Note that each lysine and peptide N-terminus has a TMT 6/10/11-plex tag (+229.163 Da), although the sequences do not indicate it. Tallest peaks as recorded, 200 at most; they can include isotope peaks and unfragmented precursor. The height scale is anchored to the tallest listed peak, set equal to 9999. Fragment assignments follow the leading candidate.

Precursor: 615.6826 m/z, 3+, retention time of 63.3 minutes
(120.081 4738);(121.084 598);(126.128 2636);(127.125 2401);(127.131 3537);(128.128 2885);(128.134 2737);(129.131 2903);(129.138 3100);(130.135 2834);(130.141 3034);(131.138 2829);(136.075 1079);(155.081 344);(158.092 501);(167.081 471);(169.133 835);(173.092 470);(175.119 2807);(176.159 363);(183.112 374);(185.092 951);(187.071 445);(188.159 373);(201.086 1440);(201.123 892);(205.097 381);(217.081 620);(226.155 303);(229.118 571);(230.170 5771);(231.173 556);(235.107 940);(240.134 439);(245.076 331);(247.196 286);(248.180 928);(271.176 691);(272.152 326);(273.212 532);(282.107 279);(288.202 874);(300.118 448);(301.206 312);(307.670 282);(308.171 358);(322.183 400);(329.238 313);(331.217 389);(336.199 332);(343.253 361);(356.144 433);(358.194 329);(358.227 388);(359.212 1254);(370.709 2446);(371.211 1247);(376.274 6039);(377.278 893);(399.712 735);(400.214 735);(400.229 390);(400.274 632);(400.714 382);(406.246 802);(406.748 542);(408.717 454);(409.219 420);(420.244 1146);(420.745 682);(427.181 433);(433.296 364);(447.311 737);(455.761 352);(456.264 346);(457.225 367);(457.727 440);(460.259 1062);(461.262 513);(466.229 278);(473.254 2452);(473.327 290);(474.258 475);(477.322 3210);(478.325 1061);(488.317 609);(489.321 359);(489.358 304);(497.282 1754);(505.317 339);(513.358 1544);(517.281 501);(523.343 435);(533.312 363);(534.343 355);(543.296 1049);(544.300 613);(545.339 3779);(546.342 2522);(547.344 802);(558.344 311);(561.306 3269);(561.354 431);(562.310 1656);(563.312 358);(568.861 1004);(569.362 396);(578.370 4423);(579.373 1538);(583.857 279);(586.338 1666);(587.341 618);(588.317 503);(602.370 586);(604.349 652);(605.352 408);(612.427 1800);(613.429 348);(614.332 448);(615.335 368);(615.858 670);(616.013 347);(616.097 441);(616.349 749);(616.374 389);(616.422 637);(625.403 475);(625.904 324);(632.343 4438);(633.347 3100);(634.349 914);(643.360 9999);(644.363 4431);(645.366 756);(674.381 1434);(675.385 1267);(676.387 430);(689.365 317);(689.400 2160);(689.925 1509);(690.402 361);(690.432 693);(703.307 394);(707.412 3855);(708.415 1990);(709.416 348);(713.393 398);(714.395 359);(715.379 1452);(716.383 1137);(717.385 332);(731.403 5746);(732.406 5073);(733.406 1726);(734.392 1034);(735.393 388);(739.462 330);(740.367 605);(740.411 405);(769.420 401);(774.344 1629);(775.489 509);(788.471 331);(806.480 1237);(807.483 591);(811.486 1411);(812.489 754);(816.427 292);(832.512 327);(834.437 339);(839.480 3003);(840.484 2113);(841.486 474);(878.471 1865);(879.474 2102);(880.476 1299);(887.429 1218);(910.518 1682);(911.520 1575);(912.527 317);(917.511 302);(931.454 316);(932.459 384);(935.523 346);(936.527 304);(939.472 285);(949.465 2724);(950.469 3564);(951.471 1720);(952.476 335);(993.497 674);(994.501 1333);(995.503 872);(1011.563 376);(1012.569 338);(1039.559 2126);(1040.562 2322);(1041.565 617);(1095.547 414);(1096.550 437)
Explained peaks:
m/z 376.274: y1 +K
m/z 477.322: y2 +T
m/z 578.370: y3 +T
m/z 707.412: y4 +E
m/z 806.480: y5 +V
m/z 935.523: y6 +E
m/z 358.227: b1 +Q
m/z 473.254: b2 +D
m/z 586.338: b3 +L
m/z 643.360: b4 +G
m/z 740.411: b5 +P
m/z 839.480: b6 +V
m/z 910.518: b7 +A
m/z 1039.559: b8 +E
m/z 689.400: y4-H2O
m/z 788.471: y5-H2O
m/z 917.511: y6-H2O
m/z 558.344: a3
m/z 811.486: a6
m/z 1011.563: a8
m/z 230.170: intact tag
m/z 126.128: tag reporter
m/z 127.125: tag reporter
m/z 127.131: tag reporter
m/z 128.128: tag reporter
m/z 128.134: tag reporter
m/z 129.131: tag reporter
m/z 129.138: tag reporter
m/z 130.135: tag reporter
m/z 130.141: tag reporter
m/z 131.138: tag reporter
m/z 231.173: intact tag M+1
m/z 377.278: y1 M+1
m/z 474.258: b2 M+1
m/z 478.325: y2 M+1
m/z 579.373: y3 M+1
m/z 587.341: b3 M+1
m/z 644.363: b4 M+1
m/z 645.366: b4 M+2
m/z 690.402: y4-H2O M+1
m/z 708.415: y4 M+1
m/z 709.416: y4 M+2
m/z 807.483: y5 M+1
m/z 812.489: a6 M+1
m/z 840.484: b6 M+1
m/z 841.486: b6 M+2
m/z 911.520: b7 M+1
m/z 912.527: b7 M+2
m/z 936.527: y6 M+1
m/z 1012.569: a8 M+1
m/z 1040.562: b8 M+1
m/z 1041.565: b8 M+2
ID: QDLGPVAEVETTK - confident, 99%
PTMs: only the fixed ones
Precursor mass error: -2.0 ppm
Share of listed intensity explained: 44%
Protein match: RE16337p (Dmel\CG9921, Q9VXH4)
Residues: 21-33
Order not fixed by the main ion series: none

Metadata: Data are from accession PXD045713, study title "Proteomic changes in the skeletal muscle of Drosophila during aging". The material is from Drosophila melanogaster. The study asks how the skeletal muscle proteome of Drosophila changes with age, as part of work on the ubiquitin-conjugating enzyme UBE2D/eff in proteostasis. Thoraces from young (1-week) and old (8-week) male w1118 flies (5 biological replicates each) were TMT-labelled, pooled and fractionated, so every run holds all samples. Experimental condition: run type: fraction series; strain: w1118; material: thorax (skeletal muscle), male; mixed conditions: age 1 week and 8 weeks; fraction: 4. Enzyme used for proteolysis: trypsin. Spectra were acquired by HCD fragmentation; the instrument was Orbitrap Fusion.